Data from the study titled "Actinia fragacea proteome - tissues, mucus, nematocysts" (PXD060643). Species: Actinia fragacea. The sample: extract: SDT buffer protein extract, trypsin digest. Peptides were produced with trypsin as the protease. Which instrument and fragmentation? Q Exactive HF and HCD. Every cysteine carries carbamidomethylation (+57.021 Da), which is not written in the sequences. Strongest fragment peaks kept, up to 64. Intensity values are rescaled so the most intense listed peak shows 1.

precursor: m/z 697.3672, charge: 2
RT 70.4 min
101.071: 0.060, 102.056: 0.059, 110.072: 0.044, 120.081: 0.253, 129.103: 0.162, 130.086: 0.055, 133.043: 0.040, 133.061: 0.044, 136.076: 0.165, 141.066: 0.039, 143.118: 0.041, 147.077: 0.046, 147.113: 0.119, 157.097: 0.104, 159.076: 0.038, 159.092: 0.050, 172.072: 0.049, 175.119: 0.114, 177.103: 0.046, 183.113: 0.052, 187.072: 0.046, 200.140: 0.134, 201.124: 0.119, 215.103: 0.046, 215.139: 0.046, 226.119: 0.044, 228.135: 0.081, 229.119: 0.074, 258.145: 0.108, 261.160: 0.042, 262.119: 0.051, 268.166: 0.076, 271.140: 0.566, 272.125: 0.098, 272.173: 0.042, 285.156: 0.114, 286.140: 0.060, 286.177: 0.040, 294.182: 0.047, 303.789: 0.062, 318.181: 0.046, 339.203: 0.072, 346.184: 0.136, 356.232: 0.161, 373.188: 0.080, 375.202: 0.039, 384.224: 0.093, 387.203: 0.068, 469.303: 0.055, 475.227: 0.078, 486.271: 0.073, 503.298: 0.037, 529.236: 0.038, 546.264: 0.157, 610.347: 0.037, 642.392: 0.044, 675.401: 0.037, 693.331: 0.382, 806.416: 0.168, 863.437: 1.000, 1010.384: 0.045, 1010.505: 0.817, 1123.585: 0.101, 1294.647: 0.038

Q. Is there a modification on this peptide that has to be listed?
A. No.

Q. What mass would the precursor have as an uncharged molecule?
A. The calculation (m/z − 1.00728) × 2 returns 1392.720 Da.

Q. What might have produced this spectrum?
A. VGNLFGLFAEGGGR (0.99)

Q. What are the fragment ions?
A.
* 102.06 = imm E
* 120.08 = imm F
* 129.10 = a2
* 157.10 = b2
* 159.08 = int. EG-CO
* 172.07 = int. GN
* 175.12 = y1
* 187.07 = int. EG
* 200.14 = int. NL-CO
* 228.14 = int. NL
* 261.16 = int. LF
* 271.14 = b3
* 285.16 = int. GNL
* 318.18 = int. LFG
* 346.18 = y4
* 356.23 = a4
* 375.20 = int. NLF
* 384.22 = b4
* 475.23 = y5
* 529.24 = y6-NH3
* 546.26 = y6
* 693.33 = y7
* 806.42 = y8
* 863.44 = y9
* 1010.51 = y10
* 1123.59 = y11
* 1294.65 = y13

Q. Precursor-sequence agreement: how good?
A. The calculated m/z comes out at 697.3648, for an error of +3.5 ppm.

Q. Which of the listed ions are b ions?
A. b2, b3 and b4.

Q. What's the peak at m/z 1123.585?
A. m/z: 1123.585 | Ion: y11 | Description: the last 11 residues (LFGLFAEGGGR), charge 1+